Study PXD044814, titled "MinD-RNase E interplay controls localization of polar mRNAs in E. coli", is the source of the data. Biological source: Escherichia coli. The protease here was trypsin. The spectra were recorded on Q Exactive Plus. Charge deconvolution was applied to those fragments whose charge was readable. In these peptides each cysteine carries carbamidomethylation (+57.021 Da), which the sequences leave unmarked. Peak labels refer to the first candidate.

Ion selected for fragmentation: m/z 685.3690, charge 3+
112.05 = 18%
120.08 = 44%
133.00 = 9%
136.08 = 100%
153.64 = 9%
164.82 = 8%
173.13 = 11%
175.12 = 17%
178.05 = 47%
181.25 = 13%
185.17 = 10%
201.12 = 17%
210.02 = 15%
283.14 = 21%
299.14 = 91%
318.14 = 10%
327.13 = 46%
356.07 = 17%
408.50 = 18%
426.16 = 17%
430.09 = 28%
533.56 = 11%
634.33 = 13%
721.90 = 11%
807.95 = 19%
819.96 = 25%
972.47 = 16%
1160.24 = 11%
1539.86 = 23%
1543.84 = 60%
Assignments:
m/z 175.12: y1 +R
m/z 721.90: y14++
m/z 1543.84: y15 +T
m/z 807.95: y16++ +A
m/z 327.13: b2 +YY
m/z 299.14: a2
m/z 173.13: internal IS-CO
m/z 201.12: internal IS
m/z 136.08: immonium Y
Ranking: {"YYLATGGGDISQAEVLLKR": "90%"}
PTMs: none; Chemical formula: C92H148N24O29; Error: +0.4 ppm; Matched intensity: 49%; Bonds covered: 5 of 18; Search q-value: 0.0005; Source protein: Modulator of FtsH protease HflC (hflC, P0ABC5); Protein positions: 103-121; Neutral mass: 2053.085 Da